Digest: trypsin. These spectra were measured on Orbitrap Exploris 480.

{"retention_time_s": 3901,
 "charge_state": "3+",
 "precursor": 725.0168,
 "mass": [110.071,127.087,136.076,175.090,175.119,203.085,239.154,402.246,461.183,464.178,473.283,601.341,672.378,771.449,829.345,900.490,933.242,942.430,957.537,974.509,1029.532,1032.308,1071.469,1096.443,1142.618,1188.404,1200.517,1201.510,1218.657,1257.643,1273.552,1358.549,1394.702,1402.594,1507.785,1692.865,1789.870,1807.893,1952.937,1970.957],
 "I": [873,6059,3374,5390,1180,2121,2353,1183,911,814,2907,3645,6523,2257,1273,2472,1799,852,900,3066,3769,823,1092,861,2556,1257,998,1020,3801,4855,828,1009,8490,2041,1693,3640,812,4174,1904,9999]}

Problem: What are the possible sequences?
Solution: AMYDGQIHDIEEVAQAVQR
Confidence: confident

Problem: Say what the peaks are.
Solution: H immonium (110.071) | Y immonium (136.076) | a2 (175.090) | y1 (175.119) | b2 (203.085) | y3 (402.246) | int YDGQ (464.178) | y4 (473.283) | y5 (601.341) | y6 (672.378) | y7 (771.449) | y8 (900.490) | y9 (1029.532) | y10 (1142.618) | y11 (1257.643) | b11 (1273.552) | y12 (1394.702) | b12 (1402.594) | y13 (1507.785) | y15 (1692.865) | y16-H2O (1789.870) | y16 (1807.893) | y17-H2O (1952.937) | y17 (1970.957)

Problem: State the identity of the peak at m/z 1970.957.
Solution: That peak, m/z 1970.957, is y17: the last 17 residues (YDGQIHDIEEVAQAVQR), charge 1+.

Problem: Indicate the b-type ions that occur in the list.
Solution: b2, b11 and b12.

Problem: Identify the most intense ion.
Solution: The peak at m/z 1970.957 is assigned to y17, which represents the last 17 residues (YDGQIHDIEEVAQAVQR), charge 1+.

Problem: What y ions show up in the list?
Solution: y1, y3, y4, y5, y6, y7, y8, y9, y10, y11, y12, y13, y15, y16 and y17.